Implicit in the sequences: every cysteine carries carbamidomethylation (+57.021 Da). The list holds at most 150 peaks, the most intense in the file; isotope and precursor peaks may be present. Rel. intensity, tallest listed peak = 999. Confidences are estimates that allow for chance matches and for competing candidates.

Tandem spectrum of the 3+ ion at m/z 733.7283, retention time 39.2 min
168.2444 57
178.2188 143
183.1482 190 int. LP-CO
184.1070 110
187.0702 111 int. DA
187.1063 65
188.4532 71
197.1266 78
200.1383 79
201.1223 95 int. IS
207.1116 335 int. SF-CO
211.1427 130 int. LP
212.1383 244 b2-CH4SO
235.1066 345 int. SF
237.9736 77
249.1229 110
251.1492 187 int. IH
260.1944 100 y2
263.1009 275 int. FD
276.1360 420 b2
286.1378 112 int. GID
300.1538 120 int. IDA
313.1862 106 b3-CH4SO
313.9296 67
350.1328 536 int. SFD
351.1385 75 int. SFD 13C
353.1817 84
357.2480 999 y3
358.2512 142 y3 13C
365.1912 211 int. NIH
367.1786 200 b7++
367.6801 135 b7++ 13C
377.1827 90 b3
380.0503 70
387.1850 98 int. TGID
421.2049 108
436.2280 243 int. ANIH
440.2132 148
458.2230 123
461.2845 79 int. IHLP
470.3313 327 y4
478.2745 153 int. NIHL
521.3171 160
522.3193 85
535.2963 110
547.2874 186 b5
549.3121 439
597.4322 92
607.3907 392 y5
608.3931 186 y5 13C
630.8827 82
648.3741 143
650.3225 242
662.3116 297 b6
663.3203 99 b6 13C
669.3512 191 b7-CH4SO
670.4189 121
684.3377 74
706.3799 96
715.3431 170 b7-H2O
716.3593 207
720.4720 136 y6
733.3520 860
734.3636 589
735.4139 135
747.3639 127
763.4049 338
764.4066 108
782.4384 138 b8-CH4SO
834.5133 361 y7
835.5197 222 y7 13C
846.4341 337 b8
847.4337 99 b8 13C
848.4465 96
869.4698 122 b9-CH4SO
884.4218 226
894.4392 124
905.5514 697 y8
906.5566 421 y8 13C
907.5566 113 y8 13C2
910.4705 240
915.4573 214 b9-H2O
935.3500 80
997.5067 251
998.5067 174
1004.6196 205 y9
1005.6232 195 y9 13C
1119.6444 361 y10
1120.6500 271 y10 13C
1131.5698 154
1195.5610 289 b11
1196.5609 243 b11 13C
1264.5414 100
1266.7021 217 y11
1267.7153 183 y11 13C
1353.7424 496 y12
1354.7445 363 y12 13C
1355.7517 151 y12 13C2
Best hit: M[Oxidation]KTGIDAISFDVANIHLPIK
Posterior probability: 99%
Lower-ranked matches: none
Molecular formula: C99H163N25O29S; Intensity explained: 66%; Bond coverage: 16 of 19; Source protein: Hydroxymethylglutaryl-CoA synthase (Fjoh_0678, A5FM54); Position in protein: 1-20; Organism: Flavobacterium johnsoniae

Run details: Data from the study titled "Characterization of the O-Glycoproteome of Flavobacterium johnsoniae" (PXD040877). Sampled organism(s): Flavobacterium johnsoniae UW101. Cells fractionated into membrane, soluble and culture fluid; SDS-PAGE, 12 gel bands excised, in-gel trypsin digestion; label-free LC-MS/MS on Orbitrap Fusion Lumos. Sample conditions: strain: UW101; material: soluble fraction; extract: SDS-PAGE gel bands, trypsin digest. Proteins were cut into peptides with trypsin. Instrument | Orbitrap Fusion Lumos.